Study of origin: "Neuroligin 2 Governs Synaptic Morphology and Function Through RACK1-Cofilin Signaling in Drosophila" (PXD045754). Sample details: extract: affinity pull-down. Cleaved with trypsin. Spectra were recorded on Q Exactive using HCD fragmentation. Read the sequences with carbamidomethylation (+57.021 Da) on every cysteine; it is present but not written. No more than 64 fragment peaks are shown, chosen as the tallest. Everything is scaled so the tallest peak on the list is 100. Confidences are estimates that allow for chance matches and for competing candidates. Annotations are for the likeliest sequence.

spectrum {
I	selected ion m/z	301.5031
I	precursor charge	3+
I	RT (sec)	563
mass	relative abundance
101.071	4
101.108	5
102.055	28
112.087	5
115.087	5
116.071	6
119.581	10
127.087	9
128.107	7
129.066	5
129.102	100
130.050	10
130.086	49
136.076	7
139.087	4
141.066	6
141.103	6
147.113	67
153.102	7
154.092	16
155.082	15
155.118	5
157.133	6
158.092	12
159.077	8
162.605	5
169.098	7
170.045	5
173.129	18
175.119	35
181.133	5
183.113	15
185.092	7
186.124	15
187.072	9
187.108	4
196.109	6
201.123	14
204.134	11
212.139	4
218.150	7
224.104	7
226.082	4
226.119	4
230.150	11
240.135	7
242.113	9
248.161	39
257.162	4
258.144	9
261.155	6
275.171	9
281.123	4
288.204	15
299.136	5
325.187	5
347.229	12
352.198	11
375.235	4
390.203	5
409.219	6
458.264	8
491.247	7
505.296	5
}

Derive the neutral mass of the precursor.
In daltons, 901.487, from (m/z − 1.00728) × 3.

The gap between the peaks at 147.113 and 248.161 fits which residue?
The spacing of 101.048 matches threonine (T), whose residue mass is 101.048.

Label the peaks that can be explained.
a1	101.11
E immonium	102.06
y2-17^2	116.07
y1-18	129.10
y1-17	130.09
y1	147.11
b2-17	169.10
b2	186.12
internal-GPS-18	224.10
y2-18	230.15
internal-GPS	242.11
y2	248.16
y5-18^2	258.14
internal-GPSG	299.14
y3	347.23
b4-18	352.20
b5-18	409.22
y4-18	458.26

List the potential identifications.
KGPSGEVTK - very high, 99%

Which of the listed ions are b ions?
b2.

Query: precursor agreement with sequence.
Compared with the calculated m/z (301.5029), the error amounts to +0.6 ppm.

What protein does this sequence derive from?
Glycogen debranching enzyme (CG9485-RB, C7LAB1), residues 1421 to 1429; the same sequence is also encoded elsewhere (other genes: 2).